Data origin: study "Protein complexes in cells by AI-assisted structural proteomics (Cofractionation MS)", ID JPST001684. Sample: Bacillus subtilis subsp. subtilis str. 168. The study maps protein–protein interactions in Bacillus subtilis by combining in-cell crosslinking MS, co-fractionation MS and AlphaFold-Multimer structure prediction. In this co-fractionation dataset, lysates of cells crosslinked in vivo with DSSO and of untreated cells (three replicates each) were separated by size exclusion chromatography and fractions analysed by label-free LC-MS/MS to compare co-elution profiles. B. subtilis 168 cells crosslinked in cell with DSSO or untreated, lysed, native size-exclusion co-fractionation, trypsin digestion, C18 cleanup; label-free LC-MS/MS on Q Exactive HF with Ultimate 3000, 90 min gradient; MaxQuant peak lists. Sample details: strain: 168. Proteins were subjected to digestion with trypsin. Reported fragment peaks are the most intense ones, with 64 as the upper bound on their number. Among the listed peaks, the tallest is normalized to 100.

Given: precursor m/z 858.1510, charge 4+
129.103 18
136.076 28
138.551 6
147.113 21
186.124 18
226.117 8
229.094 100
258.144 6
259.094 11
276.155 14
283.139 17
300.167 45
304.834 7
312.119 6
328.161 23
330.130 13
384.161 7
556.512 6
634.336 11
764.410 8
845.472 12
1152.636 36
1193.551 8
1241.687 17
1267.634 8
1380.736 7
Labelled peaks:
129.103 → y1-H2O+
136.076 → immonium Y
147.113 → y1+
229.094 → b3+
258.144 → y2-H2O+
259.094 → EE internal
276.155 → y2+
300.167 → a4+
312.119 → EEA-H2O internal
328.161 → b4+
330.130 → EEA internal
634.336 → y11++
764.410 → y13++
845.472 → y7+
1152.636 → y10+
1380.736 → y12+
Peptide: GGNVEEAAYTGDGEHVNSDFLN(deam)GLHKQEAIEK
How sure: good
PTMs: deamidation on N22; Elemental formula: C146H221N41O55; Mass error: -0.2 ppm; Explained intensity: 78%; Bonds covered: 9 of 31; Observed mass: 3428.575 Da